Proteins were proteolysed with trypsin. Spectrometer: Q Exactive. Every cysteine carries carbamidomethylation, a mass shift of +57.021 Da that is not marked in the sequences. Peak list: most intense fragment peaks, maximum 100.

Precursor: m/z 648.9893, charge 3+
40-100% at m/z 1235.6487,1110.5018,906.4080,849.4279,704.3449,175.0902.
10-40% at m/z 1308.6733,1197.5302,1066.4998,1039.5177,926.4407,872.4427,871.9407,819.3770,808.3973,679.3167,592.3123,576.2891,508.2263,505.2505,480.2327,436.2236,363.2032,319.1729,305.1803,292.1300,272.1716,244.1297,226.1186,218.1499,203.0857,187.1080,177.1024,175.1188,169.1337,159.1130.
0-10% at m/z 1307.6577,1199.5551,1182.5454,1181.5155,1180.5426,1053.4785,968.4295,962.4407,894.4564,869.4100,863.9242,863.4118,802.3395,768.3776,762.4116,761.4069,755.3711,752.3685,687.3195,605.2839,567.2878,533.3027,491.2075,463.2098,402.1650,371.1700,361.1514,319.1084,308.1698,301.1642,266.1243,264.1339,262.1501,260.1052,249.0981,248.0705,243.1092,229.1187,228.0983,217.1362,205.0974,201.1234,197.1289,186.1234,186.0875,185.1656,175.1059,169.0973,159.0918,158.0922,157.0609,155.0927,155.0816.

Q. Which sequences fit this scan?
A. AMGGQQHPVLGNYGVMSAK (prob. 99%)

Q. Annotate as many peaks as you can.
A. a2 (175.0902) | y2-NH3 (201.1234) | b2 (203.0857) | y2 (218.1499) | internal GGQ (243.1092) | b3 (260.1052) | y3 (305.1803) | internal GGQQ (371.1700) | y4 (436.2236) | y6 (592.3123) | y7 (755.3711) | y17-NH3++ (863.4118) | y8 (869.4100) | y17++ (871.9407) | y17++ M+1 (872.4427) | b9 (906.4080) | y9 (926.4407) | y10 (1039.5177) | y12 (1235.6487)